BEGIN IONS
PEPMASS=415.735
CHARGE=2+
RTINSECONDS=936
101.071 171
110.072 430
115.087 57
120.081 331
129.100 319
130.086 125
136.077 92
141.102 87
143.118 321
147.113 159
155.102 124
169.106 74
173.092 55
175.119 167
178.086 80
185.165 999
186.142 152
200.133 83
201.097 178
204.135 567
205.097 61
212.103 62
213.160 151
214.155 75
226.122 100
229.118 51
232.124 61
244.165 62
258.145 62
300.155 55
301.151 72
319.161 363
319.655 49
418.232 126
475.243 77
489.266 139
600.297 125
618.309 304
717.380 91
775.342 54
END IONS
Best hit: LVEAVDGK
Chance of being right: 99%
Monoisotopic mass: 829.4545 Da
Explained intensity: 50%
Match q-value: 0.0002
Ions assigned:
| m/z | ion |
|---|---|
| 147.113 | y1 |
| 204.135 | y2 |
| 319.161 | y3 |
| 418.232 | y4 |
| 489.266 | y5 |
| 618.309 | y6 |
| 717.380 | y7 |
| 213.160 | b2 |
| 130.086 | y1-NH3 |
| 301.151 | y3-H2O |
| 600.297 | y6-H2O |
| 185.165 | a2 |
| 229.118 | VE internal |
| 300.155 | VEA internal |

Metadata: The sample analysed here came from Homo sapiens. Conditions of this sample: strain: U2OS; material: cells; genotype: stable expression of 3xFlag-tagged C3orf33; treatment: anti-Flag affinity purification; medium: DMEM high glucose with 10% FBS; extract: anti-Flag bead eluate (3xFlag peptide competition). The proteins were cleaved with trypsin. These spectra were measured on Q Exactive.